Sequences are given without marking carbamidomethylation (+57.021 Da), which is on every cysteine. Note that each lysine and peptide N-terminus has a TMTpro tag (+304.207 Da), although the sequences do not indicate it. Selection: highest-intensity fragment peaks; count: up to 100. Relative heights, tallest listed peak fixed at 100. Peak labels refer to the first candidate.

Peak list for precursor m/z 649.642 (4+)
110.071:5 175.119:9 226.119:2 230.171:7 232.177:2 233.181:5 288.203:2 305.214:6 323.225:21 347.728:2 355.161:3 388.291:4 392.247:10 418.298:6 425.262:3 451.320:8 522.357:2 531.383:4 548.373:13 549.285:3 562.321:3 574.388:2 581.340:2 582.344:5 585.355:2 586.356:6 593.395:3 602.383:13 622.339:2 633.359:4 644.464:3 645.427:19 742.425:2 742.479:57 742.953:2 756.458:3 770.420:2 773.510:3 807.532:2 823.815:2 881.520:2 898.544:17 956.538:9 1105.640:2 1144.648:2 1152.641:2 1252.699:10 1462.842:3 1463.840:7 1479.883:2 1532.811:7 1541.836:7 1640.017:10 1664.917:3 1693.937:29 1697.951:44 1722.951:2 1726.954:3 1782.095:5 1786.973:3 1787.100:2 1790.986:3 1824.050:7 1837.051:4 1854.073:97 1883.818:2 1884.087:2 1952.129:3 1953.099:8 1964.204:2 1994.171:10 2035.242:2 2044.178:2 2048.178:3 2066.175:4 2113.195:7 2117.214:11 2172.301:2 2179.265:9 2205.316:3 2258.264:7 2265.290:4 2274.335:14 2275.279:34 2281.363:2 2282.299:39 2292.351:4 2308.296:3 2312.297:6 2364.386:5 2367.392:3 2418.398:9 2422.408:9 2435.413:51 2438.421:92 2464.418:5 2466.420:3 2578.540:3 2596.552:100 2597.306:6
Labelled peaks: intact tag 305.214, internal-PQE 355.161, b1 392.247, y1 451.320, y2 548.373, a3 574.388, b3 602.383, y3 645.427, y4 742.479, internal-PPRKD 898.544, b6 956.538, y9 1640.017, b11-NH3 1837.051, b11 1854.073, y12 1994.171, b13 2048.178
Peptide candidates:
- SPLPQEPPRKDPPPK, probability 99%
Modified residues: only the fixed ones
Monoisotopic mass: 2594.5366 Da
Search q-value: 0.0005
Observed mass: 2594.539 Da

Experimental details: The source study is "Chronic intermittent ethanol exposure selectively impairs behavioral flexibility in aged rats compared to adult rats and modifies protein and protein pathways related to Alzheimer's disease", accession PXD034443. The sample was taken from Rattus norvegicus. Sample details: material: hippocampus; time: aged (70 weeks old at start); tmt mix: ethanol gavage and water gavage rats; fraction: 9. Enzymatic digestion was performed using trypsin. Mass spectrometer used: Q Exactive HF.